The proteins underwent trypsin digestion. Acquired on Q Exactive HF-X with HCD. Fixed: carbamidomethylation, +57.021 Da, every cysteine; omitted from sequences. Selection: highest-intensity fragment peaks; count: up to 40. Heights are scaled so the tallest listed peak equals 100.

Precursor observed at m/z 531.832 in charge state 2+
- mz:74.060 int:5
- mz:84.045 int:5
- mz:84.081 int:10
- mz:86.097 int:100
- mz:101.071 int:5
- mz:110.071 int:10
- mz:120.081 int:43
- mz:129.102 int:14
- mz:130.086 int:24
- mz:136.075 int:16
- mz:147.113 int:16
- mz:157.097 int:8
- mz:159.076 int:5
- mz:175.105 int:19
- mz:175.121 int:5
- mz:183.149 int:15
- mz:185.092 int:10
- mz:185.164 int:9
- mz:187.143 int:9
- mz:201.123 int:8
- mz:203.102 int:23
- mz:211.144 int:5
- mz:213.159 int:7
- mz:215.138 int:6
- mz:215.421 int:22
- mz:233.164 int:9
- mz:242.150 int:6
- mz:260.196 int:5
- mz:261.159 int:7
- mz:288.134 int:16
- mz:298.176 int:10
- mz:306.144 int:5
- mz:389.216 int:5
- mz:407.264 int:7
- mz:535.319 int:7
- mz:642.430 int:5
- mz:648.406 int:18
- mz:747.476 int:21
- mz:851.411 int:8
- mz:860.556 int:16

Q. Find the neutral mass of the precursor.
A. Take the m/z, subtract 1.00728, multiply what remains by 2, and you get 1061.649 Da.

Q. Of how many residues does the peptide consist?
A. Length: 9 residues.

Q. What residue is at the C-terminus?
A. K, that is, lysine.

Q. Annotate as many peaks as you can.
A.
147.113	y1 +K
260.196	y2 +L
407.264	y3 +F
535.319	y4 +Q
648.406	y5 +L
747.476	y6 +V
860.556	y7 +I
203.102	b2 +TT
129.102	y1-H2O
130.086	y1-NH3
185.092	b2-H2O
298.176	b3-H2O
74.060	a1
175.105	a2
185.164	internal-IV-CO
187.143	internal-TI-CO
213.159	internal-IV
215.138	internal-TI
233.164	internal-FL-CO
242.150	internal-LQ
261.159	internal-FL
389.216	internal-LQF
84.045	imm Q-NH3
84.081	imm K-NH3
86.097	imm L/I
101.071	imm Q
120.081	imm F

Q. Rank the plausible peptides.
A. TTIVLQFLK
Posterior probability: 99%

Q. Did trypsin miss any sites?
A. No.

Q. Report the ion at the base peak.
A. m/z 86.097 is assigned as imm L/I, that is, the immonium ion of leucine or isoleucine.